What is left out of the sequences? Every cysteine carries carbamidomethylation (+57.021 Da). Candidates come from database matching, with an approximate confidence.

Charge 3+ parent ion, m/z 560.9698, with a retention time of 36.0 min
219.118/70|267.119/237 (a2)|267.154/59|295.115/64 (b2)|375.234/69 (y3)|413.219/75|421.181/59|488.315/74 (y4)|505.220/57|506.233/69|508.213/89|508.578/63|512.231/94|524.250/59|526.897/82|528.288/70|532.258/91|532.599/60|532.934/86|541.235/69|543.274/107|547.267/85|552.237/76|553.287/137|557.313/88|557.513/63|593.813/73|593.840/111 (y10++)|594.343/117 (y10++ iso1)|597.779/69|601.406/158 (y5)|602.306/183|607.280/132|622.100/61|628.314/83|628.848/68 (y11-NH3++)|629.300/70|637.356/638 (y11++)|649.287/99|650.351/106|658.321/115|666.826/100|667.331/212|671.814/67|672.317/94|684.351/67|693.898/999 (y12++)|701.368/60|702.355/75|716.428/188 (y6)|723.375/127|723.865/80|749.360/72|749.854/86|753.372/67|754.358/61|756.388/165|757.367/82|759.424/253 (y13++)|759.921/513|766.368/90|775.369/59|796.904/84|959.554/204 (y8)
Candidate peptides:
* YMISNLDKDIITVR (confidence 99%)
Modified residues: none | Formula: C74H125N19O23S | Monoisotopic mass: 1679.8916 Da | Cleavages seen: 9 of 13 | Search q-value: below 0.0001 | Neutral mass: 1679.888 Da

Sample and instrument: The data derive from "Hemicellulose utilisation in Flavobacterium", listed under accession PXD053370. This one is from Flavobacterium sp. F52. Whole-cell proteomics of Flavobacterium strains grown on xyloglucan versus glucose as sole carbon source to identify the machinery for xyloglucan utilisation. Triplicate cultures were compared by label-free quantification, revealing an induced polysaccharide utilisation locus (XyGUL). Cultures harvested at mid-late growth, lysed by boiling in LDS buffer, single SDS-PAGE gel band excised, reduced/alkylated, trypsin digested; nanoLC-ESI-MS/MS on Orbitrap Fusion, 60 min gradient, 25 cm column; MaxQuant LFQ. Recorded for this sample: strain: DSM2064 (UW101); material: whole cells; medium: minimal A medium with xyloglucan. The sample was digested using trypsin. The measurements were made on Orbitrap Fusion.